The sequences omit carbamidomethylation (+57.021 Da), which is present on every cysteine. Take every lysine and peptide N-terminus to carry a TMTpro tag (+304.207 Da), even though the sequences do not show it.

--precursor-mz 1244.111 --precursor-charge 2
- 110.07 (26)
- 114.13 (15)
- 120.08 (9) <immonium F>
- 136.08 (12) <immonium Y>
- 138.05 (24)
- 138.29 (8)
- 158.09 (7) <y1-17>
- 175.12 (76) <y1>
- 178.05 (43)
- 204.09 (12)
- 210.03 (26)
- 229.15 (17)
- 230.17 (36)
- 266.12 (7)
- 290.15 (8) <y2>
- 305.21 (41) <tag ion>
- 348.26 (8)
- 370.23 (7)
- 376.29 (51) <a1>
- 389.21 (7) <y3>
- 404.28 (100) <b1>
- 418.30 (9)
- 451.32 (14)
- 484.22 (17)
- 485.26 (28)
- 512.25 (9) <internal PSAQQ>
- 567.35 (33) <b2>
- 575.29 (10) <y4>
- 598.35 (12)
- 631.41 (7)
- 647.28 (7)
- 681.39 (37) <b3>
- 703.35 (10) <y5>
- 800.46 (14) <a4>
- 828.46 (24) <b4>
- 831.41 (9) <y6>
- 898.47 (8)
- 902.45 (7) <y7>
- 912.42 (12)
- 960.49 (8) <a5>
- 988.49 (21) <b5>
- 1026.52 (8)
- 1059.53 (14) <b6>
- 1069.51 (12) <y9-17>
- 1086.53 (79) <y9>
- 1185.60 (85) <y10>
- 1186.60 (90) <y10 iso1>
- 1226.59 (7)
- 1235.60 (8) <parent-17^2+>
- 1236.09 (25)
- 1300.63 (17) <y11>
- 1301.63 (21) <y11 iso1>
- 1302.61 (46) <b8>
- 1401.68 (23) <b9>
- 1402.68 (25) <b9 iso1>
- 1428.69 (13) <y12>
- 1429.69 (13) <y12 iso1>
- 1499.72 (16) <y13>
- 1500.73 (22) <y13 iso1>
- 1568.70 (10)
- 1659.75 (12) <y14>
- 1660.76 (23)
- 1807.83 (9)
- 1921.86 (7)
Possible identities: {"VYNFCAQDVPSAQQWVDR": 0.99}
PTMs: only the fixed ones; Elemental formula: C104[13C]7H164N28[15N]2O33S; Matched intensity: 70%; Bond coverage: 16 of 17; Protein match: Myotubularin-related protein 5 (Sbf1, Q6ZPE2); Protein positions: 1842-1859; Organism: Mus musculus; Precursor neutral mass: 2486.207 Da; Residues the ladder does not order: P10-S11

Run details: Species in the dataset: Acyrthosiphon pisum and Mus musculus. Recorded for this sample: material: tissue membrane protein fraction (pooled TMT mix of six tissues); tmt channels: kidney, heart, brain, liver, brown adipose tissue, white adipose tissue (2 replicates each), tissue mixture; extract: SDC-ACE enriched de-palmitoylated peptides; method: TMTpro labelling, high pH RP fractionation, Orbitrap Exploris 480, HCD; fraction: high pH fraction 05. Digestion: trypsin. The peptide ions were fragmented by HCD.